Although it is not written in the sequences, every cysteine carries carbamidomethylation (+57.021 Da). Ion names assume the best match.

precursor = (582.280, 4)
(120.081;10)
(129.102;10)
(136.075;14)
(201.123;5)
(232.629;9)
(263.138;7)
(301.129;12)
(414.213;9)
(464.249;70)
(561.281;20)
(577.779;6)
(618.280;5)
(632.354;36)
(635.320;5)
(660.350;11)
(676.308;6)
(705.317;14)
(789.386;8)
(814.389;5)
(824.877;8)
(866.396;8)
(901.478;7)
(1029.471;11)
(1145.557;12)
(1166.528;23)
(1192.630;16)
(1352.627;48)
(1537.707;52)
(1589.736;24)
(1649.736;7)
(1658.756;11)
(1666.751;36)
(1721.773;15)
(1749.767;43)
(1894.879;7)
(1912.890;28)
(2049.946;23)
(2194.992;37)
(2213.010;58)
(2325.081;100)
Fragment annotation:
- 464.249: y4
- 232.629: y4 2+
- 1029.471: y8
- 1166.528: y9 +H
- 1352.627: y11 +SV
- 1537.707: y13 +GQ
- 1666.751: y14 +E
- 1912.890: y16 +FV
- 2049.946: y17 +H
- 2213.010: y18 +Y
- 414.213: b3 +IYH
- 561.281: b4 +F
- 660.350: b5 +V
- 789.386: b6 +E
- 1589.736: b13
- 1749.767: b14 +C
- 129.102: y1-H2O
- 1649.736: y14-NH3
- 824.877: y14-H2O 2+
- 1894.879: y16-H2O
- 2194.992: y18-H2O
- 632.354: a5
- 1721.773: a14
- 577.779: precursor-H2O 4+
- 301.129: internal YH
- 120.081: imm(F)
- 136.075: imm(Y)
Call: IYHFVEGQSVHYECIPGYK (0.99)
Modified residues: only the fixed ones; Calculated monoisotopic mass: 2325.0888 Da; Share of listed intensity explained: 76%; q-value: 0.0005; Protein's organism: Mus musculus; Measured neutral mass: 2325.091 Da; Residues the ladder does not order: G7-Q8, S9-V10, Y12-E13, P16-K19

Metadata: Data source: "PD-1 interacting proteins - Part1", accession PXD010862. This one is from Mus musculus. Conditions of this sample: material: CD4+ effector T cells; extract: Strep-Tactin affinity purification of PD-1 complexes. The protein sample was treated with trypsin for digestion. The spectra were recorded on Orbitrap Fusion Lumos. Processing: isotope clusters collapsed and converted to charge 1; other peaks left as measured.